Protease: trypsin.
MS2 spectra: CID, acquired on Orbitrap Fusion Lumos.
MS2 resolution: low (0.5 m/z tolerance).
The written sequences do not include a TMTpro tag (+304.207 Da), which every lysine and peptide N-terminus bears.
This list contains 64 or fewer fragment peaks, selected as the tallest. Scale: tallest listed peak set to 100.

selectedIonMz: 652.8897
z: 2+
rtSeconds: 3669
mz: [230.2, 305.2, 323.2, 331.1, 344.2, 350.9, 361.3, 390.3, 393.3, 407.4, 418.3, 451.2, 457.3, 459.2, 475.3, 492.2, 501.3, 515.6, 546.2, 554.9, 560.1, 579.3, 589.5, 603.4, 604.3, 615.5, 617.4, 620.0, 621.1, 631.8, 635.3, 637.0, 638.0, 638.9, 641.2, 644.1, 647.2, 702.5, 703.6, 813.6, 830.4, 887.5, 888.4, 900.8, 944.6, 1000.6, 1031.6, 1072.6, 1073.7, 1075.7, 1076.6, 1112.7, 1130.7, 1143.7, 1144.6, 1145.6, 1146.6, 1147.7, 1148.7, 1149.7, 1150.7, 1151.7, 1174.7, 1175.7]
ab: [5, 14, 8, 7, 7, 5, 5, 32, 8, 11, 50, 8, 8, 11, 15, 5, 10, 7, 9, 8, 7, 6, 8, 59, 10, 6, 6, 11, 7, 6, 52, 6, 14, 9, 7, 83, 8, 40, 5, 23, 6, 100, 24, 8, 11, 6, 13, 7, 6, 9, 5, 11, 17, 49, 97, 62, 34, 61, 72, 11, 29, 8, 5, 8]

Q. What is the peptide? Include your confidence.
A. IGQPIMSVR
Match confidence: very strong, 99%

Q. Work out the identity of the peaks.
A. 344.2: y3-NH3; 361.3: y3; 390.3: a1; 418.3: b1; 457.3: b2-H2O; 475.3: b2; 492.2: y4; 603.4: b3; 604.3: b3 M+1; 644.1: precursor-H2O²⁺; 702.5: y6; 703.6: y6 M+1; 813.6: b5; 830.4: y7; 887.5: y8; 888.4: y8 M+1; 944.6: b6; 1031.6: b7; 1112.7: b8-H2O; 1130.7: b8

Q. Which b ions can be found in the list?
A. b1, b2, b3, b5, b6, b7 and b8.